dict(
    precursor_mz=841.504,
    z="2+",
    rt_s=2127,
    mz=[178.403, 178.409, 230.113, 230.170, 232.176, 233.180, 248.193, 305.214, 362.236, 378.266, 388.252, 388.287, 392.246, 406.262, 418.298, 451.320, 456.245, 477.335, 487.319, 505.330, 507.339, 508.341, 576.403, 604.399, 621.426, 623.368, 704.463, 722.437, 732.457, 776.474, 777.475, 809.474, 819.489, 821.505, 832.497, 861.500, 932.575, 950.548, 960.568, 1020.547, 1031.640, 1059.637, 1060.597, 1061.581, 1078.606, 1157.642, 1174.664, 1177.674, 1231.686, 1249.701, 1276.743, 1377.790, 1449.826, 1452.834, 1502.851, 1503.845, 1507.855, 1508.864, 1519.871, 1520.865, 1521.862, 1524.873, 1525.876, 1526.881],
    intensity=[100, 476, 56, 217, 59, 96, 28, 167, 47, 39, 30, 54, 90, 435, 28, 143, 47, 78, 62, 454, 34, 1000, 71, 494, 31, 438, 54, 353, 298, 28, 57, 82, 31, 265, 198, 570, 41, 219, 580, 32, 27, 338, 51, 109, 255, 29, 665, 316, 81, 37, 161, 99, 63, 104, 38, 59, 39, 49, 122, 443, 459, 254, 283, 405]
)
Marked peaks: 305.214 (tag ion), 378.266 (a1), 406.262 (b1), 451.320 (y1), 456.245 (int VVQE), 477.335 (a2), 487.319 (b2-H2O), 505.330 (b2), 508.341 (y2), 576.403 (a3), 604.399 (b3), 623.368 (y3), 704.463 (a4), 722.437 (y4), 732.457 (b4), 821.505 (y5), 832.497 (parent-H2O^2), 861.500 (b5), 932.575 (a6), 950.548 (y6), 960.568 (b6), 1031.640 (a7), 1059.637 (b7), 1060.597 (y7-H2O), 1061.581 (y7-NH3), 1078.606 (y7), 1157.642 (b8-NH3), 1174.664 (b8), 1177.674 (y8), 1231.686 (b9), 1276.743 (y9)
Likeliest peptide: [TMTpro]-TVVQEVVDGK[TMTpro]
Match confidence: 99%
Lower-ranked matches: -
Bond coverage: 9 of 9
Protein's organism: Homo sapiens
Measured neutral mass: 1680.993 Da
Order not shown by the fragments: none

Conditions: Origin (species): Homo sapiens. Digestion enzyme: trypsin. The mass spectrometer used was Orbitrap Fusion Lumos, with HCD as the fragmentation method.